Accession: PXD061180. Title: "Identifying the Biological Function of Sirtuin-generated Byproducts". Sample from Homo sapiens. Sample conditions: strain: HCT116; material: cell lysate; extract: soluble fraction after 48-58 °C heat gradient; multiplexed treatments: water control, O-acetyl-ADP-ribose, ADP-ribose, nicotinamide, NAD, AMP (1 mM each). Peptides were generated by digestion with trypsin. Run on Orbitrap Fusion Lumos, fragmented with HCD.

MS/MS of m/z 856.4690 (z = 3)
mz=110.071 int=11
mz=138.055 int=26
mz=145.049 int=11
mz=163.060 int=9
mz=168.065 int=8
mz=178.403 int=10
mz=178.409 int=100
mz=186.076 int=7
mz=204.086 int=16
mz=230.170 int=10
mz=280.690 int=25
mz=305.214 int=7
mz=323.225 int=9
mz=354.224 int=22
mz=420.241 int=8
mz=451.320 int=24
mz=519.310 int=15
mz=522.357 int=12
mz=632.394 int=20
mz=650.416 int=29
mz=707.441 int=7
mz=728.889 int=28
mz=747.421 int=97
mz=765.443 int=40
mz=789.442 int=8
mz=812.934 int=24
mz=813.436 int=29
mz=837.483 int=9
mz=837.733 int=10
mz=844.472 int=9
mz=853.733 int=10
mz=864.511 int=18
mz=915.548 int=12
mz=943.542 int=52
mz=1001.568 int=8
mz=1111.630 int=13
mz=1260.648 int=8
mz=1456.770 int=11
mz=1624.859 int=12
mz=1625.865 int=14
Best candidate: (+304.21)-S(+27.99)VIDPVPAPVGDSHVDGAAK(+304.21)
Posterior probability: 0.90
Modifications: a TMTpro tag on the N-terminus, formylation on S1 and a TMTpro tag on K20; Theoretical neutral mass: 2566.3888 Da; Precursor error: -1.4 ppm; Explained intensity: 63%; Bond coverage: 14 of 19; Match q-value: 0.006; Protein: Serine/threonine-protein kinase PAK 2 (PAK2, Q13177); Location: 197-216; Organism: Homo sapiens; Precursor neutral mass: 2566.385 Da
Fragment ions: 451.320 [y1 +K(+304.21)], 522.357 [y2 +A], 650.416 [y4 +GA], 765.443 [y5 +D], 864.511 [y6 +V], 1001.568 [y7 +H], 1260.648 [y10 +GDS], 1456.770 [y12 +PV], 728.889 [y12 2+], 1624.859 [y14 +PA], 812.934 [y14 2+], 420.241 [b1 +(+304.21)-S(+27.99)], 519.310 [b2 +V], 632.394 [b3 +I], 747.421 [b4 +D], 844.472 [b5 +P], 943.542 [b6 +V], 1111.630 [b8 +PA], 915.548 [a6], 110.071 [immonium H], 305.214 [tag ion], 813.436 [y14 2+ isotope], 1625.865 [y14 isotope]